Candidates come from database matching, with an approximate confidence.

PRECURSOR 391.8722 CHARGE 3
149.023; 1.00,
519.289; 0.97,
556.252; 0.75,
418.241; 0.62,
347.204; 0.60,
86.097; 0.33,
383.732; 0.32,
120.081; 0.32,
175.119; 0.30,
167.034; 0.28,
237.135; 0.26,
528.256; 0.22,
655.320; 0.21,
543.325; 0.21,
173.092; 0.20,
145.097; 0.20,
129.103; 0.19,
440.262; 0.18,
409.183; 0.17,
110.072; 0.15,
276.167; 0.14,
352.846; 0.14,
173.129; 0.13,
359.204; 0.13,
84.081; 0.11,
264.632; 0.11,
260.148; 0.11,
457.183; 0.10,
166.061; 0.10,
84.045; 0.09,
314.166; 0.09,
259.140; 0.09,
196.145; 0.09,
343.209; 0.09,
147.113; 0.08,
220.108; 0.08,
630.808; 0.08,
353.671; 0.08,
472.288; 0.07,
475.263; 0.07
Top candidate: VHGDFVTAATR (prob. 99%)
Modifications: none; Chemical formula: C51H80N16O16; Bond coverage: 8 of 10; Taxon: Drosophila melanogaster
Identified fragments: 175.119 [y1], 276.167 [y2], 347.204 [y3], 418.241 [y4], 519.289 [y5], 260.148 [y5^2], 237.135 [b2], 409.183 [b4], 556.252 [b5], 655.320 [b6], 259.140 [y2-17], 528.256 [a5], 145.097 [internal TA-28], 173.092 [internal TA], 457.183 [internal HGDF], 110.072 [H immonium], 120.081 [F immonium]

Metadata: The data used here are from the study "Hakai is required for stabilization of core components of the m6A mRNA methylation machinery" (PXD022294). Sample origin: Drosophila melanogaster. Conditions of this sample: strain: S2R+; material: cells; genotype: control knockdown (lacZ dsRNA). The peptides result from digestion with trypsin. Measured on Q Exactive Plus (HCD).